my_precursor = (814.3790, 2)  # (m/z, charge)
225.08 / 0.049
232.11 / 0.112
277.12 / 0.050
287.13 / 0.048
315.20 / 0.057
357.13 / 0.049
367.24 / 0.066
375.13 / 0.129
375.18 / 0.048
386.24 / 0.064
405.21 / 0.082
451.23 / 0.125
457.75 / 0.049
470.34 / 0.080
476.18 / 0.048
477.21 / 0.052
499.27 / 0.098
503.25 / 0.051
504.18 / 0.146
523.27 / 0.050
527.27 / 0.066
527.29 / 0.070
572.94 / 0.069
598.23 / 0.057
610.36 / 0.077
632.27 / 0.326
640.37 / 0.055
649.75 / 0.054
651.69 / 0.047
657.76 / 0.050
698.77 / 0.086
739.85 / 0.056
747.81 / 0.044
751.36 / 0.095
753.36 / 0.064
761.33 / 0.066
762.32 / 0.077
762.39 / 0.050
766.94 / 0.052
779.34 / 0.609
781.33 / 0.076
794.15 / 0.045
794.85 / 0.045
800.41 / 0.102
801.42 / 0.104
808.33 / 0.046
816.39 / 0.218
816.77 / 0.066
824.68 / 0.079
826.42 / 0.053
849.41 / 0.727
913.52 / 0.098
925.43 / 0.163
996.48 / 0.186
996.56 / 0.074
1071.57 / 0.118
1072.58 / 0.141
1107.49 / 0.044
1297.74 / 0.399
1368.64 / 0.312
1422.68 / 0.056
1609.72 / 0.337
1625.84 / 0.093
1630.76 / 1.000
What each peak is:
451.23 → y3+
849.41 → y7+
996.48 → y8+
1368.64 → y11+
375.13 → b3+
504.18 → b4+
632.27 → b5+
779.34 → b6+
287.13 → y2-NH3+
761.33 → b6-H2O+
232.11 → a2+
476.18 → a4+
405.21 → int. EKF
First choice: C[+57.0215]VDEKFPTEAFER (confidence 99%)
Modified residues: carbamidomethylation on C1
Error: +5.3 ppm
Intensity explained: 36%
Source protein: Exodeoxyribonuclease III (CCNA_02090, A0A0H3C856)
Measured neutral mass: 1626.743 Da
Order not fixed by the main ion series: C1-V2, P7-A10, F11-R13

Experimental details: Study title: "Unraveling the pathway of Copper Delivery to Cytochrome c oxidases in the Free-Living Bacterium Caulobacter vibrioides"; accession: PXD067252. Taxonomy: Caulobacter vibrioides NA1000. Recorded for this sample: strain: NA1000; material: whole cells. Peptides were produced with trypsin as the protease. Measurements were performed with timsTOF Pro as the instrument.